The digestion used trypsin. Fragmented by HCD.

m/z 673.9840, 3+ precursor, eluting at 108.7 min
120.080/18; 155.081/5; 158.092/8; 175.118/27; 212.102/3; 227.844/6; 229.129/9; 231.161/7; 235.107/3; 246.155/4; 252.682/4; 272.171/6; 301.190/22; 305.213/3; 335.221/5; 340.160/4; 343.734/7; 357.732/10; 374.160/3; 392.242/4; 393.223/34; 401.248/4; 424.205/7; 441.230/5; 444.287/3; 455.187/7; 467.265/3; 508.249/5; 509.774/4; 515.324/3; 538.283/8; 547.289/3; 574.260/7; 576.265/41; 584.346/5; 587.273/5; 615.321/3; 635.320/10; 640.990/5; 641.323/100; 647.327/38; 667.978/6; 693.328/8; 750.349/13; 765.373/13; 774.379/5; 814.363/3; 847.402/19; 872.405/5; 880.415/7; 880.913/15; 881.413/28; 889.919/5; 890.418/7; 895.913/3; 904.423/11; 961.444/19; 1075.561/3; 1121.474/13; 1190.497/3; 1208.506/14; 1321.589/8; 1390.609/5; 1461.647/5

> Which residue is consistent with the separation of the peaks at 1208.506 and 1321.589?
A difference of 113.083 is observed; it matches leucine or isoleucine (L/I), residue mass 113.084.

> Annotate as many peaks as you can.
175.118: y1 +R, 246.155: y2 +A, 393.223: y3 +F, 508.249: y4 +D, 693.328: y6 +GQ, 750.349: y7 +G, 847.402: y8 +P, 424.205: y8 2+, 904.423: y9 +G, 961.444: y10 +G, 1121.474: y11 +C[Carbamidomethyl], 1208.506: y12 +S, 1321.589: y13 +L, 231.161: b1 2+ +[TMTpro]-R, 587.273: b8 2+, 814.363: b13 2+, 158.092: y1-NH3, 229.129: y2-NH3, 1190.497: y12-H2O, 1390.609: y14-H3PO4, 1461.647: y15-H3PO4, 515.324: b2-NH3, 301.190: b3-H3PO4 2+, 357.732: b4-H3PO4 2+, 401.248: b5-H3PO4 2+, 441.230: b5-H2O 2+, 509.774: b7-H3PO4 2+, 1075.561: b8-H3PO4, 538.283: b8-H3PO4 2+, 615.321: b10-H3PO4 2+, 765.373: b13-H3PO4 2+, 641.323: p-H3PO4 3+, 667.978: p-H2O 3+, 155.081: int GP, 212.102: int GGP, 340.160: int PGGQ, 455.187: int PGGQD, 120.080: imm(F), 305.213: whole tag

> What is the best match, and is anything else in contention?
[TMTpro]-RAS[Phospho]LSC[Carbamidomethyl]GGPGGQDFAR
Match probability: 99%
Next best: n/a